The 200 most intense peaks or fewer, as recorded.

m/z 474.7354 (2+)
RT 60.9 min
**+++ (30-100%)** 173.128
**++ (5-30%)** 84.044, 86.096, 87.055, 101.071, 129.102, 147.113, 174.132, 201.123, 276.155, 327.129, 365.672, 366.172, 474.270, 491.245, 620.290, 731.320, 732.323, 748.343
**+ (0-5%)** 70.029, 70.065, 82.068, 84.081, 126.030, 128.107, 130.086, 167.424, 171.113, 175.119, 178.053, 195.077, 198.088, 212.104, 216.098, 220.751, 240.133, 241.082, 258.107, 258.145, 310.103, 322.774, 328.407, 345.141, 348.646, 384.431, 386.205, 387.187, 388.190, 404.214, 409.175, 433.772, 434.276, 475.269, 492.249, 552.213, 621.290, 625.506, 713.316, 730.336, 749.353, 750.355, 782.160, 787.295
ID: SLQESQEK
Confidence in the match: near certain, 99%
Molecular formula: C38H65N11O17 | Calculated monoisotopic mass: 947.4560 Da | Matched intensity: 84% | Bonds covered: 6 of 7 | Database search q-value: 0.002 | Protein match: Trigger factor (tig, P56420) | Location: 336-343 | Taxon: Helicobacter pylori | Measured neutral mass: 947.456 Da | Residues whose order the peaks leave open: S1-L2
Labelled peaks: E-H2O immonium (84.044) | K-NH3 immonium (84.081) | L/I immonium (86.096) | Q immonium (101.071) | y1-H2O (129.102) | y1-NH3 (130.086) | y1 (147.113) | a2 (173.128) | a2 M+1 (174.132) | int SQ-H2O (198.088) | b2 (201.123) | int SQ (216.098) | int QE (258.107) | y2-H2O (258.145) | y2 (276.155) | int QES-H2O (327.129) | int QES (345.141) | y6-H2O 2+ (365.672) | y6-H2O 2+ M+1 (366.172) | y3-H2O (386.205) | y3-NH3 (387.187) | y3-NH3 M+1 (388.190) | y3 (404.214) | y4 (491.245) | y4 M+1 (492.249) | y5 (620.290) | y5 M+1 (621.290) | y6-H2O (730.336) | y6-NH3 (731.320) | y6-NH3 M+1 (732.323) | y6 (748.343) | y6 M+1 (749.353) | y6 M+2 (750.355)

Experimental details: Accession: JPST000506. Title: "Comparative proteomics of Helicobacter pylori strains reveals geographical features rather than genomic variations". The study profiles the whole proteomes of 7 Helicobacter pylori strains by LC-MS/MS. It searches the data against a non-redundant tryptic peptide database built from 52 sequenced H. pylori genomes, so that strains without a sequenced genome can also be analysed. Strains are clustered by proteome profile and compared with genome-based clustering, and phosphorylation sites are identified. Recorded for this sample: organism: Helicobacter pylori. Digestion of the proteins employed trypsin.